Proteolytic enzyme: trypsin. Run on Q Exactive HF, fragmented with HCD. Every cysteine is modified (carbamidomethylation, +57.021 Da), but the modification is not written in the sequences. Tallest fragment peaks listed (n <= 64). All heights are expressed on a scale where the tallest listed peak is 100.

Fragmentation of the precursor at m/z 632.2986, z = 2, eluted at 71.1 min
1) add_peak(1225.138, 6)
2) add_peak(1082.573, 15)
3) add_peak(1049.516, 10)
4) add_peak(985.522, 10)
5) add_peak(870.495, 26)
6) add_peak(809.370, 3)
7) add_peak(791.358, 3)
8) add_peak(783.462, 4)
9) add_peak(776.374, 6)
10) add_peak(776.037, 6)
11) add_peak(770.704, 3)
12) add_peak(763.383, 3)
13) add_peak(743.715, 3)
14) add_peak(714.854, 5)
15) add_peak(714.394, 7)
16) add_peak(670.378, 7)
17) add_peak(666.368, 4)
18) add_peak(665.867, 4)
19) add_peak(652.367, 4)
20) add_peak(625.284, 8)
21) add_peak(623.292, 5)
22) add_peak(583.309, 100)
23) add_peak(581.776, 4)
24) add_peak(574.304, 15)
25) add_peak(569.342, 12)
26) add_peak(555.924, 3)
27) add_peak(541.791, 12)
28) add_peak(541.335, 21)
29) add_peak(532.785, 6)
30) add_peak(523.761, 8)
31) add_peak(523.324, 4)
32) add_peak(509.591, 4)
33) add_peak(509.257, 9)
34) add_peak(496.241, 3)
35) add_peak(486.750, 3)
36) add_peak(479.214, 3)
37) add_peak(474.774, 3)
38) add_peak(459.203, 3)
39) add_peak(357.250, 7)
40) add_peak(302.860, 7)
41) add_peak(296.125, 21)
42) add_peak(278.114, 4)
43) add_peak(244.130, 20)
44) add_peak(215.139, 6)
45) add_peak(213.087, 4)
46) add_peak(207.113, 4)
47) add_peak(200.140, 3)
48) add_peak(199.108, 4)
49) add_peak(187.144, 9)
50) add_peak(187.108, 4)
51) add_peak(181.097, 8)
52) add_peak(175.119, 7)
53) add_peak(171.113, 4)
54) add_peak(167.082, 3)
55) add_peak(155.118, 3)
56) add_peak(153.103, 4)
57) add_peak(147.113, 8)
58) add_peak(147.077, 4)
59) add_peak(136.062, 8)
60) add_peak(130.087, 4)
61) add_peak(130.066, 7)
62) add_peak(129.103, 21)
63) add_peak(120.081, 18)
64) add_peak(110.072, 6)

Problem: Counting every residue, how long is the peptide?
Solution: 11 residues.

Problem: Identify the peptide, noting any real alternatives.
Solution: T(+79.97)PDSLEPSPLK [99%]

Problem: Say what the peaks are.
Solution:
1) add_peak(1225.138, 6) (unassigned)
2) add_peak(1082.573, 15) (y10+)
3) add_peak(1049.516, 10) (unassigned)
4) add_peak(985.522, 10) (y9+)
5) add_peak(870.495, 26) (y8+)
6) add_peak(809.370, 3) (b8-H3PO4+)
7) add_peak(791.358, 3) (unassigned)
8) add_peak(783.462, 4) (y7+)
9) add_peak(776.374, 6) (unassigned)
10) add_peak(776.037, 6) (unassigned)
11) add_peak(770.704, 3) (unassigned)
12) add_peak(763.383, 3) (unassigned)
13) add_peak(743.715, 3) (unassigned)
14) add_peak(714.854, 5) (unassigned)
15) add_peak(714.394, 7) (unassigned)
16) add_peak(670.378, 7) (y6+)
17) add_peak(666.368, 4) (unassigned)
18) add_peak(665.867, 4) (unassigned)
19) add_peak(652.367, 4) (y6-H2O+)
20) add_peak(625.284, 8) (b6-H3PO4+)
21) add_peak(623.292, 5) (precursor-H2O++)
22) add_peak(583.309, 100) (precursor-H3PO4++)
23) add_peak(581.776, 4) (unassigned)
24) add_peak(574.304, 15) (unassigned)
25) add_peak(569.342, 12) (unassigned)
26) add_peak(555.924, 3) (unassigned)
27) add_peak(541.791, 12) (y10++)
28) add_peak(541.335, 21) (y5+)
29) add_peak(532.785, 6) (y10-H2O++)
30) add_peak(523.761, 8) (unassigned)
31) add_peak(523.324, 4) (y5-H2O+)
32) add_peak(509.591, 4) (unassigned)
33) add_peak(509.257, 9) (unassigned)
34) add_peak(496.241, 3) (b5-H3PO4+)
35) add_peak(486.750, 3) (unassigned)
36) add_peak(479.214, 3) (unassigned)
37) add_peak(474.774, 3) (unassigned)
38) add_peak(459.203, 3) (unassigned)
39) add_peak(357.250, 7) (y3+)
40) add_peak(302.860, 7) (unassigned)
41) add_peak(296.125, 21) (b3-H3PO4+)
42) add_peak(278.114, 4) (unassigned)
43) add_peak(244.130, 20) (unassigned)
44) add_peak(215.139, 6) (unassigned)
45) add_peak(213.087, 4) (int(PD))
46) add_peak(207.113, 4) (unassigned)
47) add_peak(200.140, 3) (unassigned)
48) add_peak(199.108, 4) (unassigned)
49) add_peak(187.144, 9) (unassigned)
50) add_peak(187.108, 4) (unassigned)
51) add_peak(181.097, 8) (b2-H3PO4+)
52) add_peak(175.119, 7) (unassigned)
53) add_peak(171.113, 4) (unassigned)
54) add_peak(167.082, 3) (unassigned)
55) add_peak(155.118, 3) (unassigned)
56) add_peak(153.103, 4) (unassigned)
57) add_peak(147.113, 8) (y1+)
58) add_peak(147.077, 4) (unassigned)
59) add_peak(136.062, 8) (unassigned)
60) add_peak(130.087, 4) (y1-NH3+)
61) add_peak(130.066, 7) (unassigned)
62) add_peak(129.103, 21) (y1-H2O+)
63) add_peak(120.081, 18) (unassigned)
64) add_peak(110.072, 6) (unassigned)

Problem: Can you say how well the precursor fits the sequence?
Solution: Calculation gives m/z 632.2971, hence an error of +2.4 ppm.